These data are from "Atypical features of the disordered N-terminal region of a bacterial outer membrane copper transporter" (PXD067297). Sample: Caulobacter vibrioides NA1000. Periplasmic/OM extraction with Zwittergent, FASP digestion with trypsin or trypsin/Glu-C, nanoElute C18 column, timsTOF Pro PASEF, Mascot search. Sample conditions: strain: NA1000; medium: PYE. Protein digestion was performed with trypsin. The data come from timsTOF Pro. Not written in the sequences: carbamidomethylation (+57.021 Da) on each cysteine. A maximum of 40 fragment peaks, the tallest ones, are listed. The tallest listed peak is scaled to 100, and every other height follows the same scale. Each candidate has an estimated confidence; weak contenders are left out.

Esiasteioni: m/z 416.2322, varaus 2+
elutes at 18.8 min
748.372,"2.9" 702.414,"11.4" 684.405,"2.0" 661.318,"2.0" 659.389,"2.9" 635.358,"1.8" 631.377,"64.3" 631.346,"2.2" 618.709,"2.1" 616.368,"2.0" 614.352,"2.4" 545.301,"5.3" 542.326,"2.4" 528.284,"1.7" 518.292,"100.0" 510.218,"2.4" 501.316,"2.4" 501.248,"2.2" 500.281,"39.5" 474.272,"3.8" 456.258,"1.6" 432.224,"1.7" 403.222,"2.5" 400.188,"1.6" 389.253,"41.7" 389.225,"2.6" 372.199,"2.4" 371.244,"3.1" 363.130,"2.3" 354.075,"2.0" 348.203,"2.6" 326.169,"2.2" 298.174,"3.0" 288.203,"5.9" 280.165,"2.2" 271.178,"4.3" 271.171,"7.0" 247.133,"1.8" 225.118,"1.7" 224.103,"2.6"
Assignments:
518.292 → y4
631.377 → y5
389.253 → y3
500.281 → y4-H2O
702.414 → y6
288.203 → y2
271.178 → y2-NH3
371.244 → y3-H2O
614.352 → y5-NH3
684.405 → y6-H2O
Best match: EAIETIR
Match probability: 99%
Modifications: none; Intensity explained: 78%; Bonds covered: 5 of 6; From protein: Aspartate carbamoyltransferase catalytic subunit (pyrB, Q9A5K4); Protein positions: 11-17; Species: Caulobacter vibrioides; Order not shown by the fragments: I6-R7